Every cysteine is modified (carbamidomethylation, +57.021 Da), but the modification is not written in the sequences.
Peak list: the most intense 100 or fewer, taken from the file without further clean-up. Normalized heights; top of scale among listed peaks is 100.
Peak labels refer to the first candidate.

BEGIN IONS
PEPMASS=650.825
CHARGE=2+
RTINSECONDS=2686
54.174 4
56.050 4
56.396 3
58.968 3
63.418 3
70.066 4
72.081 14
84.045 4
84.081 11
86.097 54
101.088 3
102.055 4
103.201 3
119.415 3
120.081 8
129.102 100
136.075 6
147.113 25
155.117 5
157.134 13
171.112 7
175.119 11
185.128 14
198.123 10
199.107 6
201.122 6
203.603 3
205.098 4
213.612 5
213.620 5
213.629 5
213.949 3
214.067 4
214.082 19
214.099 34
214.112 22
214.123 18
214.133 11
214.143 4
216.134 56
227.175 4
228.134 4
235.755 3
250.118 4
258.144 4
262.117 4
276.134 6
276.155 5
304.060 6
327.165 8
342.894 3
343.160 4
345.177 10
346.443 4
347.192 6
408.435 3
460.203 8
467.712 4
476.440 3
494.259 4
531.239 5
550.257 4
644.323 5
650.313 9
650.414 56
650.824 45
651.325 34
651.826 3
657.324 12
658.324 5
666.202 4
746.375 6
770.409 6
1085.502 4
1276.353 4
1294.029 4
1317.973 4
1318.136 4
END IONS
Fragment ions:
E-H2O immonium: 84.045
K-NH3 immonium: 84.081
L/I immonium: 86.097
E immonium: 102.055
F immonium: 120.081
y1-H2O+: 129.102
Y immonium: 136.075
y1+: 147.113
b2-H2O+: 198.123
b2-NH3+: 199.107
b2+: 216.134
y2-H2O+: 258.144
y2+: 276.155
b3-H2O+: 327.165
b3+: 345.177
y3+: 347.192
b4+: 460.203
y4+: 494.259
b5+: 531.239
b6+: 644.323
p++: 650.824
p++ iso1: 651.325
p++ iso2: 651.826
y5+: 657.324
y5+ iso1: 658.324
y6+: 770.409
y9+: 1085.502
Call: SKEDAIYFAEK (confidence 99%)
Elemental formula: C59H89N13O20
Monoisotopic mass: 1299.6347 Da
Bond coverage: 9 of 10
Protein: NADH dehydrogenase [ubiquinone] iron-sulfur protein 4, mitochondrial (CNAG_06180, J9VVE1)
Neutral mass: 1299.635 Da
Order taken from the database: S1-K2

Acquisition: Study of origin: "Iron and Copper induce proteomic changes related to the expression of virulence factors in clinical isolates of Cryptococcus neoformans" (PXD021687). The biological material was derived from Cryptococcus neoformans VNI. Sample details: strain: clinical isolate 2807 (VNI); material: cytoplasmic protein extract of yeast cells; medium: minimal medium. The digestion used trypsin. Analysis was carried out on Q Exactive HF.